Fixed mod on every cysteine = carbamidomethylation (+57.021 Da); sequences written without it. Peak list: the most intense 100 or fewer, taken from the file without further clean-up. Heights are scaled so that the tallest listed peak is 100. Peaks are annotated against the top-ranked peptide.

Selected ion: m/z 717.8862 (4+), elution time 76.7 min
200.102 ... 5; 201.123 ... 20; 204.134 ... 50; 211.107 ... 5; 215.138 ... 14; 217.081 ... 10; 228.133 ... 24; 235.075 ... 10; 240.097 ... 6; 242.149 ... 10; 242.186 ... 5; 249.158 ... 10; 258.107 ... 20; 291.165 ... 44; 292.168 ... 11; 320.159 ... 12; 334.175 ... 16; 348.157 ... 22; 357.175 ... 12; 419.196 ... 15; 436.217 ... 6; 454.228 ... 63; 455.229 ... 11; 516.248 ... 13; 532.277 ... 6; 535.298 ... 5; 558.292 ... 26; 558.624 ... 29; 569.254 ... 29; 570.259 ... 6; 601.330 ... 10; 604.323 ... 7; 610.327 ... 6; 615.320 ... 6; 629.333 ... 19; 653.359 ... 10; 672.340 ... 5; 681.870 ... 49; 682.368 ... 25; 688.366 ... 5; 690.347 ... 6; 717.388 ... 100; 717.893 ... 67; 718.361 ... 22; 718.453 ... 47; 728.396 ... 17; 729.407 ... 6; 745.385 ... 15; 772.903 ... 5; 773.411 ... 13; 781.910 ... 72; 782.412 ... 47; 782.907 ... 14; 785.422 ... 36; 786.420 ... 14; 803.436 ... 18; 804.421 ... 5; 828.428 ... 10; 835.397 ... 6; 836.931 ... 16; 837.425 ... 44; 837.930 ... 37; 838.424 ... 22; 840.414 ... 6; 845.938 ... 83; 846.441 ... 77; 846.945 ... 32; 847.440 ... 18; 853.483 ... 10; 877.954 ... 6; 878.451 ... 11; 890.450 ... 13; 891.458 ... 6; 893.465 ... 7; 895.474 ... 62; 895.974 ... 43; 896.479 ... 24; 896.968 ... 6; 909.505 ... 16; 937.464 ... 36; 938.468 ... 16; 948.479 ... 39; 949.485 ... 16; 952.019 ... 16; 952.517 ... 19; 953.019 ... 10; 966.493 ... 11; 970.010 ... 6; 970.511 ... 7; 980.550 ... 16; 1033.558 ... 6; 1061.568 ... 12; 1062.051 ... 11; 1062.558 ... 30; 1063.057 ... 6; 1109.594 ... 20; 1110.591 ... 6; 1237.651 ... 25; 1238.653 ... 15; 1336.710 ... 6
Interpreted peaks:
mz,ion
201.123,b2
204.134,y2
215.138,int(TI)
228.133,int(VQ)
240.097,int(QE-18)
258.107,int(QE)
291.165,y3
292.168,y3 isotope
320.159,int(VGY)
334.175,int(GYL)
348.157,int(M[Dioxidation]LA)
357.175,int(VQE)
436.217,y4-18
454.228,y4
455.229,y4 isotope
569.254,y5
570.259,y5 isotope
629.333,b6-18
653.359,y12(2+)
681.870,y13(2+)
682.368,y13(2+) isotope
728.396,b7-18
772.903,y15-18(2+)
781.910,y15(2+)
782.412,y15(2+) isotope
782.907,y15(2+) 2nd isotope
785.422,b8-18
786.420,b8-18 isotope
803.436,b8
836.931,y16-18(2+)
837.425,y16-17(2+)
837.930,y16-17(2+) isotope
838.424,y16-17(2+) 2nd isotope
840.414,y8
845.938,y16(2+)
846.441,y16(2+) isotope
846.945,y16(2+) 2nd isotope
847.440,y16(2+) 3rd isotope
895.474,y17(2+)
895.974,y17(2+) isotope
896.479,y17(2+) 2nd isotope
937.464,y9
938.468,y9 isotope
948.479,b9-18
949.485,b9-18 isotope
952.019,y18(2+)
952.517,y18(2+) isotope
953.019,y18(2+) 2nd isotope
966.493,b9
1061.568,b10-18
1062.051,y20(2+)
Candidates, best first:
#1 ISM[Dioxidation]LAVVGYLVQEAGVRLPGTIDYSGK: 80%
#2 another sequence or form: 20%
Neutral mass: 2867.516 Da

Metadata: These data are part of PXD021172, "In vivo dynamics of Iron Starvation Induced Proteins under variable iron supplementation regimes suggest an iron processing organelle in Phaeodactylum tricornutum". The sample originates from Phaeodactylum tricornutum. The sample: material: cells. Proteins were digested with trypsin. Spectrometer: Q Exactive Plus.